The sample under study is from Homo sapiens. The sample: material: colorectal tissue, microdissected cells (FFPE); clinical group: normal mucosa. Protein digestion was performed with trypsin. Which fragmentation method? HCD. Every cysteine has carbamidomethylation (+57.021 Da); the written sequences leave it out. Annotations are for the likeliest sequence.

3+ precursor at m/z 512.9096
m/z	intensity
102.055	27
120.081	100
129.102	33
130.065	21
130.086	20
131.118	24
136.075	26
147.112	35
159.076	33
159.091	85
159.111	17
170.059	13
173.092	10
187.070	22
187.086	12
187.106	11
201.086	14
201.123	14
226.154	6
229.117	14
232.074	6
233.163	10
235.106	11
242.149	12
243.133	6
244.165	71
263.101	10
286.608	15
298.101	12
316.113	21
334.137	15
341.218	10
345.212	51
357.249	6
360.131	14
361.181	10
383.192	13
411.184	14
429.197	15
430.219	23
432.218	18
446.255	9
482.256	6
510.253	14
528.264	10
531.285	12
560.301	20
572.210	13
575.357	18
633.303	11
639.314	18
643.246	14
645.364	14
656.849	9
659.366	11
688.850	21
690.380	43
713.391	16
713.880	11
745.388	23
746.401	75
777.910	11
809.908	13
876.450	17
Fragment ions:
147.112  y1
244.165  y2
357.249  y3
575.357  y5
690.380  y6
688.850  y12++
232.074  b2
360.131  b3
129.102  y1-H2O
130.086  y1-NH3
226.154  y2-H2O
430.219  y7-NH3++
572.210  b5-H2O
643.246  b6-H2O
334.137  internal DFA
102.055  immonium E
120.081  immonium F
159.091  immonium W
Best hit: CAQETAWDFALPK - 99%
Mods: only the fixed ones; Monoisotopic mass: 1535.7079 Da; Precursor mass error: -0.6 ppm; From protein: Calcium uptake protein 1, mitochondrial (MICU1, Q9BPX6); Location: 463-475; Species: Homo sapiens; Observed mass: 1535.707 Da